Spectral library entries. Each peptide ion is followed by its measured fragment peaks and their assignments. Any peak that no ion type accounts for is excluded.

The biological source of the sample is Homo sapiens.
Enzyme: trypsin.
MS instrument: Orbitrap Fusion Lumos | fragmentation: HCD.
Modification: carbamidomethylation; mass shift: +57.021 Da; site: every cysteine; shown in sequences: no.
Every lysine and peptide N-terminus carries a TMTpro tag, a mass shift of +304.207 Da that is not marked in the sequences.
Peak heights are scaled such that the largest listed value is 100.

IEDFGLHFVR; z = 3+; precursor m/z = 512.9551
110.071[40] (imm(H))
120.081[59] (imm(F))
175.119[27] (y1)
257.140[5] (int(HF-CO))
274.187[14] (y2)
279.661[75] (y4++)
285.134[12] (int(HF))
305.214[6] (whole tag)
308.171[7] (int(GLH))
336.203[8] (y5++)
364.714[15] (y6++)
390.303[9] (a1)
404.229[6] (y3-NH3)
418.299[31] (b1)
421.256[67] (y3)
438.248[24] (y7++)
455.240[5] (int(FGLH))
541.288[7] (y4-NH3)
547.341[19] (b2)
558.314[84] (y4)
662.368[100] (b3)
671.398[15] (y5)
728.419[46] (y6)
781.440[5] (a4)
809.435[12] (b4)
866.457[58] (b5)
875.487[18] (y7)
951.546[10] (a6)
979.540[17] (b6)
990.513[13] (y8)
1101.546[4] (y9-H2O)
1119.555[28] (y9)
Est. probability: 0.99

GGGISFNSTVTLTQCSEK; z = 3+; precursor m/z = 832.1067
120.081[38] (imm(F))
262.119[21] (int(FN))
451.320[71] (y1)
580.362[36] (y2)
589.363[88] (b4)
658.384[32] (b5-H2O)
667.395[69] (y3)
676.395[78] (b5)
823.463[51] (b6)
827.425[100] (y4)
937.504[50] (b7)
955.483[38] (y5)
1024.538[30] (b8)
1056.529[73] (y6)
1107.575[26] (b9-H2O)
1125.584[30] (b9)
1224.653[25] (b10)
1270.661[42] (y8)
Est. probability: 0.99

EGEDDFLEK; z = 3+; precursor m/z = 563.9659
120.081[49] (imm(F))
215.139[3] (int(LE-CO))
226.163[2] (y1++)
231.061[4] (int(DD))
243.133[3] (int(LE))
281.679[5] (y2-H2O++)
305.214[7] (whole tag)
434.257[12] (b1)
451.320[47] (y1)
491.278[5] (b2)
562.352[10] (y2-H2O)
580.362[63] (y2)
620.320[13] (b3)
693.446[14] (y3)
735.348[11] (b4)
832.364[2] (b5-H2O)
850.374[100] (b5)
969.448[10] (a6)
997.442[37] (b6)
Est. probability: 0.99